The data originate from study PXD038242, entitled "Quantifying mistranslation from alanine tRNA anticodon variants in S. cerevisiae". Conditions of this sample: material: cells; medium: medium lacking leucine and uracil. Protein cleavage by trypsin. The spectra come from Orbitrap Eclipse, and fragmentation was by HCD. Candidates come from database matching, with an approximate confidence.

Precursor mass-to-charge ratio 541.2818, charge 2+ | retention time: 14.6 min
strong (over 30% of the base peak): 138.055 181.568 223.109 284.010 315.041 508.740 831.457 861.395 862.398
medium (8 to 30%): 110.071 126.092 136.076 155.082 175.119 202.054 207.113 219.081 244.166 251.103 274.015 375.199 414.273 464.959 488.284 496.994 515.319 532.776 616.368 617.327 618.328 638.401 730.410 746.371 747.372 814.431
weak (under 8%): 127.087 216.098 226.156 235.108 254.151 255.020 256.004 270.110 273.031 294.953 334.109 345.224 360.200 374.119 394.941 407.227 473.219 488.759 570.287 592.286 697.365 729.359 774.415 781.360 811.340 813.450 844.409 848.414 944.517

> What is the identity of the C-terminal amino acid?
Lysine, written K.

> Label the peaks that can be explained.
126.092: imm K(ac)-NH3, 136.076: imm Y, 223.109: a2, 226.156: y2-H2O, 244.166: y2, 251.103: b2, 407.227: y7-H2O++, 414.273: y3, 488.759: y8-H2O++, 515.319: y4, 616.368: y5, 730.410: y6, 813.450: y7-H2O, 814.431: y7-NH3, 831.457: y7

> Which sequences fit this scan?
SYTNTTK(ac)PK 99%

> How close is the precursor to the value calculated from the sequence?
The expected m/z is 541.2798, making the error +3.6 ppm.

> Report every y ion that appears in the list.
y2, y3, y4, y5, y6 and y7.

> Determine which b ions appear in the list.
b2.

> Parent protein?
Transposon Ty1-DR6 Gag polyprotein (TY1A-DR6, P0CX70), residues 373 to 381 (shared; other genes: 45).